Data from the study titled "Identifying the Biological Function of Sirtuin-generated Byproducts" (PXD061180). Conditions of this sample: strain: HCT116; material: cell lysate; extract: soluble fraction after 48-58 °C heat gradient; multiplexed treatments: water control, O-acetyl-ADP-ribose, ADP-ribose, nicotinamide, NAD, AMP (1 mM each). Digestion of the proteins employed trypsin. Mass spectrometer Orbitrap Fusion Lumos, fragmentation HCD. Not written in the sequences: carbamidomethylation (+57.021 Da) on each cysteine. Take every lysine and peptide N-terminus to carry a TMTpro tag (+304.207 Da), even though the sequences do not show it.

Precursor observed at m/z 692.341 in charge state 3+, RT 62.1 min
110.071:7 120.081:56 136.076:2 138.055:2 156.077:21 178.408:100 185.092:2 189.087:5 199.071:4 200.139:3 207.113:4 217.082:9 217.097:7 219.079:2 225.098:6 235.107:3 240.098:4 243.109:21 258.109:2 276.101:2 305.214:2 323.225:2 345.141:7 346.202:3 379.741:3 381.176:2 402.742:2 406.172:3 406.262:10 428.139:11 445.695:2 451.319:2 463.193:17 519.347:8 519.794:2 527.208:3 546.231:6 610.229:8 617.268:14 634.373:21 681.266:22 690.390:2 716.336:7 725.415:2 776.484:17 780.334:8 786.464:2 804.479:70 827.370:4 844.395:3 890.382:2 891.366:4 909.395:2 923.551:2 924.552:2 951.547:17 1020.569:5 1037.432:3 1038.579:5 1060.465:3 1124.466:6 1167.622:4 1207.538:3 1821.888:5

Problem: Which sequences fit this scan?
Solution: TLDGIFSEQVAM[Oxidation]GYSH (confidence 0.99)

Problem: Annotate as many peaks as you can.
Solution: imm H 110.071, imm F 120.081, imm Y 136.076, y1 156.077, int(SE-CO) 189.087, int(SE-H2O) 199.071, int(FS-CO) 207.113, int(SE) 217.082, int(FS-H2O) 217.097, int(AM[Oxidation]) 219.079, y2-H2O 225.098, int(FS) 235.107, int(EQ-H2O) 240.098, y2 243.109, int(EQ) 258.109, int(AM[Oxidation]G) 276.101, intact tag 305.214, int(SEQ) 345.141, y3 406.172, b1 406.262, y8-H2O^2+ 445.695, y4 463.193, b2 519.347, y5-CH4SO 546.231, y5 610.229, y6-CH4SO 617.268, b3 634.373, y6 681.266, y7-CH4SO 716.336, a5 776.484, y7 780.334, b5-H2O 786.464, b5 804.479, y8-CH4SO 844.395, y8-H2O 890.382, y8-NH3 891.366, a6 923.551, a6 isotope 924.552, b6 951.547, b7-H2O 1020.569, y9 1037.432, b7 1038.579, y10-CH4SO 1060.465, y10 1124.466, b8 1167.622, y11-CH4SO 1207.538